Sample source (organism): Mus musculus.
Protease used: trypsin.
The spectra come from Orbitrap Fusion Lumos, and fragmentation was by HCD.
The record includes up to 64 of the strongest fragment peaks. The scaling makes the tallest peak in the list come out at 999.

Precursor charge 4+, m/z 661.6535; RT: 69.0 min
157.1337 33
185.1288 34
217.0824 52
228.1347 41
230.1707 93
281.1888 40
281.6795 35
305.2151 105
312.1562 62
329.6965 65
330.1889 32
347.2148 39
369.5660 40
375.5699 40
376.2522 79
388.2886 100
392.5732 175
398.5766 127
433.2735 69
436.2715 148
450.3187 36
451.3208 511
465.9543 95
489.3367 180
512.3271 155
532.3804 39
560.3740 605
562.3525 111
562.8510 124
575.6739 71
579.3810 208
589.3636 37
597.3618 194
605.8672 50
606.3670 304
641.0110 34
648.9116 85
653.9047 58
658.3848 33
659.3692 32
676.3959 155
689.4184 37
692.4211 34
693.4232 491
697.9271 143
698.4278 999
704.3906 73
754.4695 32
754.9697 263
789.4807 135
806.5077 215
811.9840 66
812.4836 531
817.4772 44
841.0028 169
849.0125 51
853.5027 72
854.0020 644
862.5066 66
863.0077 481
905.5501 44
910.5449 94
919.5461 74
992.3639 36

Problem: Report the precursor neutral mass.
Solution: Using (m/z − 1.00728) × 4, the mass is 2642.585 Da.

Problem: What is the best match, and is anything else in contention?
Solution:
1. (tmtpro)-QTGK(tmtpro)TSIAIDTIINQK(tmtpro) (99%)

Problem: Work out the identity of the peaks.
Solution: 451.3208 -> y1 +K(tmtpro), 579.3810 -> y2 +Q, 693.4232 -> y3 +N, 347.2148 -> y3^2, 806.5077 -> y4 +I, 433.2735 -> b1 +(tmtpro)-Q, 512.3271 -> b4^2 +TGK(tmtpro), 562.8510 -> b5^2 +T, 606.3670 -> b6^2 +S, 698.4278 -> b8^2 +IA, 754.9697 -> b9^2 +I, 812.4836 -> b10^2 +D, 863.0077 -> b11^2 +T, 919.5461 -> b12^2 +I, 562.3525 -> y2-17, 281.6795 -> y2-17^2, 676.3959 -> y3-17, 789.4807 -> y4-17, 597.3618 -> b6-18^2, 653.9047 -> b7-18^2, 689.4184 -> b8-18^2, 854.0020 -> b11-18^2, 910.5449 -> b12-18^2, 157.1337 -> int. IA-28, 185.1288 -> int. IA, 217.0824 -> int. DT, 228.1347 -> int. IN, 305.2151 -> whole tag

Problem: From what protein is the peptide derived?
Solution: ATP synthase F(1) complex subunit alpha, mitochondrial (Atp5f1a, Q03265), residues 215 to 230.

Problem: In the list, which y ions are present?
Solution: y1, y2, y3 and y4.